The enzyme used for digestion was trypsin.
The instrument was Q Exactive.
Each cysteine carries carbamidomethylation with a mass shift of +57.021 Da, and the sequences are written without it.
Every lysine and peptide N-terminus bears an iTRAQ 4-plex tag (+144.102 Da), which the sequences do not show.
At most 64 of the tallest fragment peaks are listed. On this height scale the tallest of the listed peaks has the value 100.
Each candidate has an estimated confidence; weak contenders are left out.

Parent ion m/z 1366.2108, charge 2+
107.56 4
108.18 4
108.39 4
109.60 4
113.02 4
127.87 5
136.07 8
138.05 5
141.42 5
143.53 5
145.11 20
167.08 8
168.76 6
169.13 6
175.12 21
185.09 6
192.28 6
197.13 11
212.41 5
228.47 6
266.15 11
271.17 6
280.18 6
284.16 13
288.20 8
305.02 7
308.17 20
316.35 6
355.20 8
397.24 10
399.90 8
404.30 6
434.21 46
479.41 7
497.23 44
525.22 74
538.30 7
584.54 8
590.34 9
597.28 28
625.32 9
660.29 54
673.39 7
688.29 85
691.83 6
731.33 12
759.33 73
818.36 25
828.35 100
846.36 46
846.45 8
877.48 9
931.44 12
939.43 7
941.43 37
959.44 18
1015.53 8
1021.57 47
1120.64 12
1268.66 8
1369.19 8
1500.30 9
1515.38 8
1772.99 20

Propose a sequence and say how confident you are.
YGCYASLPVASQGLVPSVLSSYIR (99%)

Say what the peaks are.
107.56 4 [n/a]
108.18 4 [n/a]
108.39 4 [n/a]
109.60 4 [n/a]
113.02 4 [n/a]
127.87 5 [n/a]
136.07 8 [imm. Y]
138.05 5 [n/a]
141.42 5 [n/a]
143.53 5 [n/a]
145.11 20 [cleaved tag]
167.08 8 [internal PS-H2O]
168.76 6 [n/a]
169.13 6 [internal PV-CO]
175.12 21 [y1]
185.09 6 [internal PS]
192.28 6 [n/a]
197.13 11 [internal PV]
212.41 5 [n/a]
228.47 6 [n/a]
266.15 11 [internal VPS-H2O]
271.17 6 [y2-NH3]
280.18 6 [a1]
284.16 13 [internal VPS]
288.20 8 [y2]
305.02 7 [n/a]
308.17 20 [b1]
316.35 6 [n/a]
355.20 8 [internal PVAS]
397.24 10 [internal SLPV]
399.90 8 [n/a]
404.30 6 [n/a]
434.21 46 [n/a]
479.41 7 [n/a]
497.23 44 [a3]
525.22 74 [b3]
538.30 7 [y4]
584.54 8 [n/a]
590.34 9 [n/a]
597.28 28 [n/a]
625.32 9 [y5]
660.29 54 [a4]
673.39 7 [n/a]
688.29 85 [b4]
691.83 6 [n/a]
731.33 12 [a5]
759.33 73 [b5]
818.36 25 [a6]
828.35 100 [b6-H2O]
846.36 46 [b6]
846.45 8 [n/a]
877.48 9 [n/a]
931.44 12 [a7]
939.43 7 [n/a]
941.43 37 [b7-H2O]
959.44 18 [b7]
1015.53 8 [n/a]
1021.57 47 [y9]
1120.64 12 [y10]
1268.66 8 [n/a]
1369.19 8 [n/a]
1500.30 9 [n/a]
1515.38 8 [n/a]
1772.99 20 [y17]

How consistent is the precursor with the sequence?
-3.7 ppm, based on a calculated m/z of 1366.2159.

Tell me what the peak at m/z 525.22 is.
The ion observed at m/z 525.22 is b3. It represents the first 3 residues (YGC), charge 1+.

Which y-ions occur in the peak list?
y1, y2, y4, y5, y9, y10 and y17.

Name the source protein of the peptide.
Testis-expressed protein 26 (Tex26, Q0VB26), residues 198 to 221.